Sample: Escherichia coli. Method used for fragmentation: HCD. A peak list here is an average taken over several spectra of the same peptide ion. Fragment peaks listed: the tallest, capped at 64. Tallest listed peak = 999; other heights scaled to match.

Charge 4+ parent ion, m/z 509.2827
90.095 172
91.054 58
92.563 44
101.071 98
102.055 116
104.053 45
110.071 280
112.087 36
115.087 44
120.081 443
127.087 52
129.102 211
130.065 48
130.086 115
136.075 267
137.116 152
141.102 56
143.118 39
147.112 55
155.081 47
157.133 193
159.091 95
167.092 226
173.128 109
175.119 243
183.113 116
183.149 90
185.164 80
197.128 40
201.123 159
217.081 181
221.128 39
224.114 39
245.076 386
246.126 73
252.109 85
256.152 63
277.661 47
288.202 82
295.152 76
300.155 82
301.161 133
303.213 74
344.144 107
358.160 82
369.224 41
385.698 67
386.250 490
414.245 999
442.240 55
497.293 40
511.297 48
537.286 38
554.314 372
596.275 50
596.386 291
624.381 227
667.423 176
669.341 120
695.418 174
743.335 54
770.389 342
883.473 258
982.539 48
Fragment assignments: y1 175.119 | y2 303.213 | y3 497.293 | y4 554.314 | y4(2+) 277.661 | y5 669.341 | y6 770.389 | y6(2+) 385.698 | y7 883.473 | y7(2+) 442.240 | y8 982.539 | b3 301.161 | b4 414.245 | b5 511.297 | b5(2+) 256.152 | b6 624.381 | b7 695.418 | y4-NH3 537.286 | a4 386.250 | a6 596.386 | a7 667.423 | int SL-CO 173.128 | int SL-H2O 183.113 | int SL 201.123 | int TD 217.081 | int GH[Carbamidomethyl]-CO 224.114 | int DE 245.076 | int GH[Carbamidomethyl] 252.109 | int ALD 300.155 | int DEV 344.144 | int LDE 358.160 | E immonium 102.055 | H immonium 110.071 | R-NH3 immonium 112.087
What it could be:
  RGSLPIALDEVITDGH[Carbamidomethyl]KR 90%
  RGSLPIALDEVITDGHK[Carbamidomethyl]R 10%
Localization is not certain.
Mods: carbamidomethylation on H16
Molecular formula: C87H148N28O28
Bond coverage: 13 of 17
Protein: Bifunctional aldehyde-alcohol dehydrogenase AdhE (adhE, P0A9Q7)
Location: 464-481
Organism: Escherichia coli
Residues whose order the peaks leave open: R1-S3, L8-E10